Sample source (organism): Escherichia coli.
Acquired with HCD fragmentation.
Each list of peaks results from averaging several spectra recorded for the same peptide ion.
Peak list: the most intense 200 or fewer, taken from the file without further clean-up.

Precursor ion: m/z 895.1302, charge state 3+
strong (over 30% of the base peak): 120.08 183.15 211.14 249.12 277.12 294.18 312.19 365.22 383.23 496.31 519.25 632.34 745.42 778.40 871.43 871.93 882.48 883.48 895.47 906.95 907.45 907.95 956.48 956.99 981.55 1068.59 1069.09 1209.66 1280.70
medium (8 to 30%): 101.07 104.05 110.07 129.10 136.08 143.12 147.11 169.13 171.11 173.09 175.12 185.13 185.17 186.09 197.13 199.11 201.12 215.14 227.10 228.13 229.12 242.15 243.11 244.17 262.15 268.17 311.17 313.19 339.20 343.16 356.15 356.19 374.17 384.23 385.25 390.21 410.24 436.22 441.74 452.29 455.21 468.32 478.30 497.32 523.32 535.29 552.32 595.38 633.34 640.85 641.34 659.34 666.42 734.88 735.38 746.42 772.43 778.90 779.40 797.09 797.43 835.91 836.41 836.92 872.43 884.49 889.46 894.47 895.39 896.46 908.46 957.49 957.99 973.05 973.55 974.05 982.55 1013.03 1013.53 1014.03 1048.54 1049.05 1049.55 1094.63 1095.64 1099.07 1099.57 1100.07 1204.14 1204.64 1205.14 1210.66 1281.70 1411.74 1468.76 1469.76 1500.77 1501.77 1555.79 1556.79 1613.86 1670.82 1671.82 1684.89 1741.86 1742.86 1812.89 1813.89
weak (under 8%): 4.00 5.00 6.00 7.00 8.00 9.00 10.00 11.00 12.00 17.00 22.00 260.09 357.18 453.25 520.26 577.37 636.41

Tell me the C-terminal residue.
Arginine, i.e. R.

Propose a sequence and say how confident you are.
{"FEPLTALVAADSGMADIVHIIEQSR": "very high"}

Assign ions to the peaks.
101.07: imm. Q; 104.05: imm. M; 110.07: imm. H; 120.08: imm. F; 143.12: internal-VA-CO; 171.11: internal-VA; 173.09: internal-TA; 175.12: y1; 183.15: internal-PL-CO; 185.13: internal-AL; 197.13: internal-LT-H2O; 199.11: internal-EP-CO; 201.12: internal-DI-CO; 211.14: internal-PL; 215.14: internal-LT; 227.10: internal-EP; 229.12: internal-DI; 242.15: internal-VAA; 249.12: a2; 260.09: internal-DSG; 262.15: y2; 277.12: b2; 294.18: internal-PLT-H2O; 312.19: internal-PLT; 313.19: internal-PLT+i; 357.18: internal-VAAD; 374.17: b3; 383.23: internal-PLTA; 384.23: internal-PLTA+i; 385.25: internal-TALV; 390.21: y3; 441.74: y7(2+); 496.31: internal-PLTAL; 497.32: internal-PLTAL+i; 519.25: y4; 520.26: y4+i; 595.38: internal-PLTALV; 632.34: y5; 633.34: y5+i; 640.85: y11(2+); 641.34: b6-H2O; 659.34: b6; 734.88: y13(2+); 735.38: y13(2+)+i; 745.42: y6; 746.42: y6+i; 772.43: b7; 778.40: y14(2+); 778.90: y14(2+)+i; 779.40: y14(2+)+2i; 835.91: y15(2+); 836.41: y15(2+)+i; 836.92: y15(2+)+2i; 871.43: y16(2+); 871.93: y16(2+)+i; 872.43: y16(2+)+2i; 882.48: y7; 883.48: y7+i; 884.49: y7+2i; 889.46: p-NH3(3+); 906.95: y17(2+); 907.45: y17(2+)+i; 907.95: y17(2+)+2i; 908.46: y17(2+)+3i; 956.48: y18(2+); 956.99: y18(2+)+i; 957.49: y18(2+)+2i; 957.99: y18(2+)+3i; 981.55: y8; 982.55: y8+i; 1013.03: y19(2+); 1013.53: y19(2+)+i; 1014.03: y19(2+)+2i; 1048.54: y20(2+); 1049.05: y20(2+)+i; 1049.55: y20(2+)+2i; 1094.63: y9; 1095.64: y9+i; 1099.07: y21(2+); 1099.57: y21(2+)+i; 1100.07: y21(2+)+2i; 1204.14: y23(2+); 1204.64: y23(2+)+i; 1205.14: y23(2+)+2i; 1209.66: y10; 1210.66: y10+i; 1280.70: y11; 1281.70: y11+i; 1411.74: y12; 1468.76: y13; 1469.76: y13+i; 1555.79: y14; 1556.79: y14+i; 1670.82: y15; 1671.82: y15+i; 1741.86: y16; 1742.86: y16+i; 1812.89: y17; 1813.89: y17+i